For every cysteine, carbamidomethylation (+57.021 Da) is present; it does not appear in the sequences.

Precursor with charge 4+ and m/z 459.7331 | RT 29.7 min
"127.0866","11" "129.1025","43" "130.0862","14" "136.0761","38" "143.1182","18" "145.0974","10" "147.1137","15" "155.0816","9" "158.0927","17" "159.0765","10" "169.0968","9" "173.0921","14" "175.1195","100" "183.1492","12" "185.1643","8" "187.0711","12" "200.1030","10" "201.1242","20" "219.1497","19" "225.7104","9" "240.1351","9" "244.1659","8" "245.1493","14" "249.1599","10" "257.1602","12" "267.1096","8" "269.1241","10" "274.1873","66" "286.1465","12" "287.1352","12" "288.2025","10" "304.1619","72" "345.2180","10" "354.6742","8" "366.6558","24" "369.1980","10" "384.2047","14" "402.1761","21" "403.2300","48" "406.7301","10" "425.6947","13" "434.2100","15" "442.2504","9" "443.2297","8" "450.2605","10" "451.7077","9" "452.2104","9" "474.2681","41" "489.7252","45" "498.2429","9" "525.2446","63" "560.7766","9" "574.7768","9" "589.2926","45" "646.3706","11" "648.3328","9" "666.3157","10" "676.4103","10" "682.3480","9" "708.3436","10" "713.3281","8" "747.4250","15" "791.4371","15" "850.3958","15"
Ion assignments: 175.1195: y1 +R, 304.1619: y2 +E, 403.2300: y3 +V, 474.2681: y4 +A, 589.2926: y5 +D, 384.2047: b3 +FVH, 713.3281: b6 +EAE, 850.3958: b7 +H, 425.6947: b7++, 489.7252: b8++ +Q, 525.2446: b9++ +A, 574.7768: b10++ +V, 158.0927: y1-NH3, 287.1352: y2-NH3, 708.3436: b13-H2O++, 219.1497: a2, 159.0765: DA-CO internal, 187.0711: DA internal, 200.1030: QA internal, 267.1096: HE internal
Plausible peptides:
* FVHEAEHQAVVDAVER	high, 99%
Modifications: none; Calculated mass: 1834.8962 Da; Precursor error: +3.9 ppm; Backbone bonds with an ion: 11 of 15; Measured neutral mass: 1834.903 Da; Residues whose order the peaks leave open: F1-H3, E4-E6

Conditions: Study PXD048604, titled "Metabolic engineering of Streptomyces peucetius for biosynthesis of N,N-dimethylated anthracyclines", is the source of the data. The sample derives from Streptomyces peucetius subsp. caesius. The proteins were cleaved with trypsin. Acquisition: HCD on Q Exactive HF.